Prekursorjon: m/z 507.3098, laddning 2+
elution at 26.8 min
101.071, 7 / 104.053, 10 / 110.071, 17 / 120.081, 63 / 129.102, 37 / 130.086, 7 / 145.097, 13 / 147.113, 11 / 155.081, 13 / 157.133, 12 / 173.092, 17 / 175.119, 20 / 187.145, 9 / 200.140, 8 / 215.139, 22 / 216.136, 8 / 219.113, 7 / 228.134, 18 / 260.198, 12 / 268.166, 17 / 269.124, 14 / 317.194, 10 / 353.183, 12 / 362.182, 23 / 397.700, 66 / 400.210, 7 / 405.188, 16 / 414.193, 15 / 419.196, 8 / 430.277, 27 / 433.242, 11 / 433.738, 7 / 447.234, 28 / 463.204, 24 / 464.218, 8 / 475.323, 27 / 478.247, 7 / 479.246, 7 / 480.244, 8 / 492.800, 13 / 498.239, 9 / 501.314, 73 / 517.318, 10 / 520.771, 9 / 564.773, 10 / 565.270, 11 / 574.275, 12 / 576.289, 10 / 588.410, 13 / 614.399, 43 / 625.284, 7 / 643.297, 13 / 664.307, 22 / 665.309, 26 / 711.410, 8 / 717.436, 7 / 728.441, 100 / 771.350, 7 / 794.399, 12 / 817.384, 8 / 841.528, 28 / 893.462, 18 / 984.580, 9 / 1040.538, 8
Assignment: ATINLALAAR
Confidence: firm, 99%
Modified residues: none
Theoretical neutral mass: 1012.6029 Da
Intensity explained: 32%
Backbone bonds with an ion: 7 of 9
Protein match: ATPase associated with various cellular activities AAA_3 (Amuc_1781, B2UMP3)
Measured neutral mass: 1012.605 Da
Order taken from the database: A1-T2
Ions assigned: 728.441 y7, 501.314 y5, 614.399 y6, 841.528 y8, 430.277 y4, 175.119 y1, 268.166 b3-H2O, 173.092 b2, 145.097 a2, 155.081 b2-H2O, 317.194 y3, 711.410 y7-NH3
Likely interfering peptide: HTSHLFAVFPGNQISKLK (4+), giving 147.113 y1, 260.198 y2, 463.204 b4, 475.323 y4, 576.289 b5, 588.410 y5, 794.399 b7, 893.462 b8, 984.580 y9

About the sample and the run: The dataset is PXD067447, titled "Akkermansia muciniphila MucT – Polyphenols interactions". The sample was taken from Akkermansia muciniphila ATCC BAA-835. Experimental condition: strain: MucT (ATCC BAA-835); material: cells; medium: basal medium; treatment: vehicle control; time: 21 h. Proteolysis: trypsin. Which instrument and fragmentation? Orbitrap Exploris 480 and HCD.